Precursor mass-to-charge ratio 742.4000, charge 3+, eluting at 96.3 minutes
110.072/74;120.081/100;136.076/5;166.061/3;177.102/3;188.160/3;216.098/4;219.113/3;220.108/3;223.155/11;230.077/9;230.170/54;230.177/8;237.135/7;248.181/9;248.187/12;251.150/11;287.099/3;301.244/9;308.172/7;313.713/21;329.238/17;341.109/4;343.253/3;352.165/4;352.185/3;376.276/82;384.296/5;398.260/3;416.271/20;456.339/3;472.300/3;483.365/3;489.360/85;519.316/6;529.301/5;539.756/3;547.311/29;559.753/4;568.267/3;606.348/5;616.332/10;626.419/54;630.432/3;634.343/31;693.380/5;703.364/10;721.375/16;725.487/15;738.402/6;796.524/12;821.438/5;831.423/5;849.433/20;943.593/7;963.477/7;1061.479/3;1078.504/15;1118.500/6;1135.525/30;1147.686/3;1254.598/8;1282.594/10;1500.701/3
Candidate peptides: {"(+229.16)-VSMSSQNDGFFAVHLK(+229.16)": "99%"}
Modifications: a TMT 6/10/11-plex tag on the N-terminus and a TMT 6/10/11-plex tag on K16
Chemical formula: C94[13C]8H159N23[15N]2O28S
Monoisotopic mass: 2224.1716 Da
Matched intensity: 91%
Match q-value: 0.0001
Species: Homo sapiens
Fragment matches: imm F (120.08); y2 (489.36); y1 (376.28); imm H (110.07); y3 (626.42); whole tag (230.17); b4 (634.34); b9 (1135.53); b3 (547.31); y3^2 (313.71); b6 (849.43); b2 (416.27); b1 (329.24); b5 (721.38); b8 (1078.50); y4 (725.49); y5 (796.52); internal-HL-CO (223.16); internal-HL (251.15); b5-H2O (703.36); b4-H2O (616.33); b10 (1282.59); a1 (301.24); internal-ND (230.08); a10 (1254.60); internal-VH (237.14); y6 (943.59); b7 (963.48); internal-AVH (308.17); b9-NH3 (1118.50); a3 (519.32); b6-H2O (831.42); a5 (693.38); a6 (821.44); b3-H2O (529.30); a4 (606.35); internal-GFF (352.17); internal-SQ (216.10); internal-NDG (287.10); y6^2 (472.30); b8-NH3 (1061.48); internal-FA (219.11); b2-H2O (398.26); y8 (1147.69); b12 (1500.70)

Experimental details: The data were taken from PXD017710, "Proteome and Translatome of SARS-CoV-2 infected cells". Species of origin: Homo sapiens. Recorded for this sample: run type: fraction series; material: cells; fraction: 8. The enzyme used for digestion was trypsin. For these measurements the instrument was Q Exactive HF and fragmentation was done by HCD.